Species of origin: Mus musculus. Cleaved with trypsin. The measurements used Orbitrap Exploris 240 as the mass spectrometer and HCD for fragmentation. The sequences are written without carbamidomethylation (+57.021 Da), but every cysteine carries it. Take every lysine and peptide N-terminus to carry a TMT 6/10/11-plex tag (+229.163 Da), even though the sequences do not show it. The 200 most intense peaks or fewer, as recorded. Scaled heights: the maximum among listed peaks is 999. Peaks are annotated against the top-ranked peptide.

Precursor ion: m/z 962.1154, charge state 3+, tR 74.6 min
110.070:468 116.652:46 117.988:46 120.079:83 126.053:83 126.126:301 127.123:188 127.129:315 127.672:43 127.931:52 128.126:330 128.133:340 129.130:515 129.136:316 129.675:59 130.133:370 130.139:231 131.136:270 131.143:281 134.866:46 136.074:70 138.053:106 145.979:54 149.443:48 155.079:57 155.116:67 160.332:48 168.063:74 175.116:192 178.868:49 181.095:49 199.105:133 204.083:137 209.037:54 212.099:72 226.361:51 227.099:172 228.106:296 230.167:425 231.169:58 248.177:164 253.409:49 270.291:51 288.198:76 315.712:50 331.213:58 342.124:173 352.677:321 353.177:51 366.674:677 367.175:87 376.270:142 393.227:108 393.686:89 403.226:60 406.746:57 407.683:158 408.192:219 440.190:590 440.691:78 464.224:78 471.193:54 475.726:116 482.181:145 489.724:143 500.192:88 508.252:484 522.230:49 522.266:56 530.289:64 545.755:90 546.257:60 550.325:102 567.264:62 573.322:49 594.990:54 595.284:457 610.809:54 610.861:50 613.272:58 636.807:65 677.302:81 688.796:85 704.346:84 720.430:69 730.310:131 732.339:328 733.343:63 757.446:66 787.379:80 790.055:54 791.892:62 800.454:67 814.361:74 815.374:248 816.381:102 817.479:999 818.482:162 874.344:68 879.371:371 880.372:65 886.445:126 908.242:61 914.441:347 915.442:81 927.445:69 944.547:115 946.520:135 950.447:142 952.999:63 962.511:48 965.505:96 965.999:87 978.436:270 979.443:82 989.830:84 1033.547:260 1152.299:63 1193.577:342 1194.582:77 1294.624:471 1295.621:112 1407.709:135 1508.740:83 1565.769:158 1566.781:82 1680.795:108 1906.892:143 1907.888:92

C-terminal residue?
R, that is, arginine.

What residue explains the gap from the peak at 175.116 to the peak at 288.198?
The match is leucine or isoleucine (L/I): gap 113.082, residue mass 113.084.

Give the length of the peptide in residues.
23 residues long.

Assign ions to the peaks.
175.116 -> y1 +R, 288.198 -> y2 +L, 550.325 -> y4 +YV, 720.430 -> y6 +GI, 817.479 -> y7 +P, 946.520 -> y8 +E, 1033.547 -> y9 +S, 1193.577 -> y10 +C, 1294.624 -> y11 +T, 1407.709 -> y12 +L, 1508.740 -> y13 +T, 1565.769 -> y14 +G, 1680.795 -> y15 +D, 1906.892 -> y17 +PE, 393.227 -> b1 +Y, 508.252 -> b2 +N[Deamidated], 595.284 -> b3 +S, 732.339 -> b4 +H, 366.674 -> b4^2, 879.371 -> b5 +M[Oxidation], 440.190 -> b5^2, 978.436 -> b6 +V, 489.724 -> b6^2, 688.796 -> b10^2, 800.454 -> y7-17, 815.374 -> b5-64, 914.441 -> b6-64, 730.310 -> b11-18^2, 704.346 -> a4, 950.447 -> a6, 155.079 -> PG internal, 199.105 -> PE-28 internal, 227.099 -> PE internal, 342.124 -> PED internal, 471.193 -> SHM[Oxidation]V internal, 500.192 -> PEDGT internal, 530.289 -> PGIYV internal, 613.272 -> PEDGTL internal, 110.070 -> H immonium, 136.074 -> Y immonium, 230.167 -> cleaved tag, 126.126 -> tag reporter, 127.123 -> tag reporter, 127.129 -> tag reporter, 128.126 -> tag reporter, 128.133 -> tag reporter, 129.130 -> tag reporter, 129.136 -> tag reporter, 130.133 -> tag reporter, 130.139 -> tag reporter, 131.136 -> tag reporter, 131.143 -> tag reporter, 231.169 -> cleaved tag M+1, 367.175 -> b4^2 M+1, 440.691 -> b5^2 M+1, 733.343 -> b4 M+1, 816.381 -> b5-64 M+1, 818.482 -> y7 M+1, 880.372 -> b5 M+1, 915.442 -> b6-64 M+1, 979.443 -> b6 M+1, 1194.582 -> y10 M+1, 1295.621 -> y11 M+1, 1566.781 -> y14 M+1, 1907.888 -> y17 M+1

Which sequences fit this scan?
YN[Deamidated]SHM[Oxidation]VPEDGTLTCSEPGIYVLR
Chance of being right: 99%
Alternative assignments: -